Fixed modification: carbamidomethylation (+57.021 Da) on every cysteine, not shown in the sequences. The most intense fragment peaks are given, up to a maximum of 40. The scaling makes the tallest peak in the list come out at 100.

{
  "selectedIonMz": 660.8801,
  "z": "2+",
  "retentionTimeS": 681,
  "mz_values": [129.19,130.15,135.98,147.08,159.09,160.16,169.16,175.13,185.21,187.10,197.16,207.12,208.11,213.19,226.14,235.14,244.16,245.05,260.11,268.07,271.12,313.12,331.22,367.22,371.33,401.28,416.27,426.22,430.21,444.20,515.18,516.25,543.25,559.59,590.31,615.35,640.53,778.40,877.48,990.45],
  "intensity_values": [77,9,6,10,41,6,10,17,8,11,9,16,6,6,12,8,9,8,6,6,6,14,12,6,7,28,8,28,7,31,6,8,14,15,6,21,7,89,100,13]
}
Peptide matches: {"SDKLVYVDLLR": "99%"}
PTMs: none
Elemental formula: C60H101N15O18
Calculated mass: 1319.7449 Da
Mass error: +0.6 ppm
Intensity explained: 58%
Bond coverage: 6 of 10
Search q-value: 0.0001
Measured neutral mass: 1319.746 Da
Ions assigned: 135.98 Y immonium, 175.13 y1 or a2, 185.21 b2-H2O, 271.12 y2-NH3, 313.12 b3-H2O, 331.22 b3, 401.28 y3, 416.27 a4, 426.22 b4-H2O, 430.21 y7-H2O++, 444.20 b4, 516.25 y4, 543.25 b5, 615.35 y5, 778.40 y6, 877.48 y7, 990.45 y8

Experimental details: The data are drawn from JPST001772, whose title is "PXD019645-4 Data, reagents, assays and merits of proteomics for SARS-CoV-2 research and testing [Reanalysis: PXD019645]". Cell lysates digested, fractionated, analysed by LC-MS/MS on an Orbitrap Fusion Lumos. Protein digestion was performed with trypsin. The instrument in this experiment was Orbitrap Fusion Lumos. Fragment masses are of low resolution, good to about 0.5 m/z.